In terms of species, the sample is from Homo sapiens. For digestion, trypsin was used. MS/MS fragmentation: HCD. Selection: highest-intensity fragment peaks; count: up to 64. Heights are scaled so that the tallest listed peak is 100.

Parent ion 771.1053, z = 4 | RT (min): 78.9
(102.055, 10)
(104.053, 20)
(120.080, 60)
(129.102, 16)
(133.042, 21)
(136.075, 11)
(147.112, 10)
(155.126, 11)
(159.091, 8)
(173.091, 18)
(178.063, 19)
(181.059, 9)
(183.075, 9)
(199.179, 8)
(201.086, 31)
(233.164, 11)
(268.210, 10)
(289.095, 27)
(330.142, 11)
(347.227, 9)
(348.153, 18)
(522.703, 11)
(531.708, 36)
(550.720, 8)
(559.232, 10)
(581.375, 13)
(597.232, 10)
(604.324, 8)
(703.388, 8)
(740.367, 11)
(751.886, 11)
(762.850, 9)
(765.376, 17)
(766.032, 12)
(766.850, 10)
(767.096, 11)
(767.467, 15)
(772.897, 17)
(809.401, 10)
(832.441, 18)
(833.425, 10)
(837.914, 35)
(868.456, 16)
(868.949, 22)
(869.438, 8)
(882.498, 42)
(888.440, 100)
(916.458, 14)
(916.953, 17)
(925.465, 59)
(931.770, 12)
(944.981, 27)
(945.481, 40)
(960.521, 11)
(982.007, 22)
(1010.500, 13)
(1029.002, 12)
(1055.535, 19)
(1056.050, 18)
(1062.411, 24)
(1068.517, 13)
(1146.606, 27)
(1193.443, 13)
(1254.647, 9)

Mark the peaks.
102.06 (immonium E), 104.05 (immonium M), 129.10 (y1-H2O), 133.04 (a1), 147.11 (y1), 159.09 (immonium W), 289.10 (b2), 347.23 (y3), 522.70 (b9-H2O++), 531.71 (b9++), 597.23 (b10++), 604.32 (y5), 703.39 (y6), 751.89 (y12++), 766.85 (p-NH3++++), 767.10 (p-NH3++++ isotope), 809.40 (y13++), 832.44 (y7), 837.91 (y14++), 888.44 (y15++), 931.77 (y24+++), 944.98 (y16++), 945.48 (y16++ isotope), 960.52 (y8), 1010.50 (y17++), 1062.41 (b9), 1146.61 (y9), 1193.44 (b10)

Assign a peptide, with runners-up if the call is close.
1. C[+57.0215]QTQDKDADMLTGDEQVWKEVQESLK, very high, 99%

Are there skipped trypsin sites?
The number of missed sites is 2: after K6 and K19.